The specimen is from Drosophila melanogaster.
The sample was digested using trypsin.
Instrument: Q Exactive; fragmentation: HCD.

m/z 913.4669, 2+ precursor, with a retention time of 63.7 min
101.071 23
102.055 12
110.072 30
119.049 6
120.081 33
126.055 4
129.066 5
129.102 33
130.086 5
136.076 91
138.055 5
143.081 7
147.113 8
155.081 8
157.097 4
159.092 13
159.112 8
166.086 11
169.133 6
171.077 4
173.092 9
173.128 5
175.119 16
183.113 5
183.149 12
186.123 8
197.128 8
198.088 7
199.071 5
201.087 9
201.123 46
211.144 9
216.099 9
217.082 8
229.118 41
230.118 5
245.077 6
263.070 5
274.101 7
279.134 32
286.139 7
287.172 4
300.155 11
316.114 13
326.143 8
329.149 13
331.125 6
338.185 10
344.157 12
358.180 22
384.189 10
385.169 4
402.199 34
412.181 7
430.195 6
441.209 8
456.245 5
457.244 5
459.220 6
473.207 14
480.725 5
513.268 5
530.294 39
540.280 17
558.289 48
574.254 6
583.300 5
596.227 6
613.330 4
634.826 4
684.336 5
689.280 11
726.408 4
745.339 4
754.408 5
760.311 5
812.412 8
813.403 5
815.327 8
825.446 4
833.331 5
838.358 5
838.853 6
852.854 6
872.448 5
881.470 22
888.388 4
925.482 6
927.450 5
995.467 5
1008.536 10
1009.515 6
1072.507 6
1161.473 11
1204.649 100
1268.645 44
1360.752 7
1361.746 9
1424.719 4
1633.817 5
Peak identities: 101.071 -> imm. Q; 120.081 -> imm. F; 175.119 -> y1; 186.123 -> b2; 274.101 -> int(GTD); 287.172 -> b3; 326.143 -> int(QTN-H2O); 331.125 -> int(GTDG); 344.157 -> int(QTN); 384.189 -> b4-H2O; 385.169 -> b4-NH3; 402.199 -> b4; 441.209 -> b5-H2O; 457.244 -> int(LQTN); 459.220 -> b5; 530.294 -> a6; 540.280 -> b6-H2O; 558.289 -> b6; 583.300 -> y4; 634.826 -> y10++; 684.336 -> y5; 754.408 -> b8; 812.412 -> y6; 881.470 -> parent-CH4SO++; 925.482 -> y7; 1204.649 -> y10-CH4SO; 1268.645 -> y10; 1424.719 -> y12; 1633.817 -> b15-H2O
Top candidate: KGTDGVPVM(ox)LQTNFFR [firm, 99%]
PTMs: oxidation on M9; Elemental formula: C81H128N22O24S; Mass error: -0.0 ppm; Share of listed intensity explained: 40%; Bond coverage: 11 of 15; Source protein: Protein piwi (piwi, Q9VKM1); Position in protein: 90-105; Observed mass: 1824.919 Da